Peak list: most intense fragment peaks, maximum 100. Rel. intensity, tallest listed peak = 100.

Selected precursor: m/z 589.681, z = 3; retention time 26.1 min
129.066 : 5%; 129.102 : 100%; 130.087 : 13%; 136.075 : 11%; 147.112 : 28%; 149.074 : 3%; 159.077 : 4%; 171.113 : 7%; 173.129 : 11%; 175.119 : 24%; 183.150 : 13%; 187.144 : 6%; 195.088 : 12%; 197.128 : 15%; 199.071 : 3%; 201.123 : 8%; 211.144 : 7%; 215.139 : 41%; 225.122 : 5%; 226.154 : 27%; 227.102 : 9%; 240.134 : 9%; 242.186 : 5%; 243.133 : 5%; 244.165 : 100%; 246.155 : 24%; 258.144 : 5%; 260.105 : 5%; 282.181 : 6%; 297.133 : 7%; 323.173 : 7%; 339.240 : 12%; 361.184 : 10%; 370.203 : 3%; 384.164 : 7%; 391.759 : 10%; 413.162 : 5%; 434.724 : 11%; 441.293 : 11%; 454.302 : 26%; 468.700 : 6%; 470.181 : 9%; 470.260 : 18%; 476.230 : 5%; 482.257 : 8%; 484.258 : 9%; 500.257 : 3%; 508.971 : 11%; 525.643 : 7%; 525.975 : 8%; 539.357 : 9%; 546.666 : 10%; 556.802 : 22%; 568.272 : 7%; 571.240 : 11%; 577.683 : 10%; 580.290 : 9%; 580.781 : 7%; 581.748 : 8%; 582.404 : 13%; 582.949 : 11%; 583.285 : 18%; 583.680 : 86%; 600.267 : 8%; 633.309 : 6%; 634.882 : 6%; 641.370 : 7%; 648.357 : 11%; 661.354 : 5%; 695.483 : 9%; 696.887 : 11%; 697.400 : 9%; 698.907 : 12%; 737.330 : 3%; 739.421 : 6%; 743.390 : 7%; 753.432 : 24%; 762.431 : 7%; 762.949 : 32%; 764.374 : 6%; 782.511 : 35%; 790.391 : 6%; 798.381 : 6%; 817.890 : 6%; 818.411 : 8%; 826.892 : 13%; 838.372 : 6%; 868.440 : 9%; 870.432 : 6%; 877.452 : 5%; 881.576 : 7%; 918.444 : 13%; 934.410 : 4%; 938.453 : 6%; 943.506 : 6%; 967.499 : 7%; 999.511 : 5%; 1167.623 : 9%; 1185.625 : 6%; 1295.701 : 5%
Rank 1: EIKEKEEVSLKPIPK
Confidence: firm
Mods: none | Bonds covered: 10 of 14 | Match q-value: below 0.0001 | Residues the ladder does not order: E4-E7, P12-I13
Explained peaks: 147.11 -> y1 | 244.17 -> y2 | 454.30 -> y4 | 582.40 -> y5 | 695.48 -> y6 | 782.51 -> y7 | 391.76 -> y7 2+ | 881.58 -> y8 | 441.29 -> y8 2+ | 698.91 -> y12 2+ | 762.95 -> y13 2+ | 508.97 -> y13 3+ | 546.67 -> y14 3+ | 243.13 -> b2 | 1185.63 -> b10 | 762.43 -> b13 2+ | 129.10 -> y1-H2O | 130.09 -> y1-NH3 | 226.15 -> y2-H2O | 339.24 -> y3-H2O | 225.12 -> b2-H2O | 482.26 -> b4-H2O | 370.20 -> b6-H2O 2+ | 868.44 -> b7-H2O | 434.72 -> b7-H2O 2+ | 967.50 -> b8-H2O | 484.26 -> b8-H2O 2+ | 1167.62 -> b10-H2O | 1295.70 -> b11-H2O | 648.36 -> b11-H2O 2+ | 696.89 -> b12-H2O 2+ | 753.43 -> b13-H2O 2+ | 215.14 -> a2 | 583.68 -> prec-H2O 3+ | 173.13 -> internal SL-CO | 183.15 -> internal PI-CO | 201.12 -> internal SL | 211.14 -> internal PI | 240.13 -> internal KE-H2O | 242.19 -> internal IK | 258.14 -> internal KE

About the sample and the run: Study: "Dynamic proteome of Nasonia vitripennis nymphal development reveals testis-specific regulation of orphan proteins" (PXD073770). Source organism: Nasonia vitripennis. The sample was digested using trypsin. MS/MS acquired on Q Exactive HF.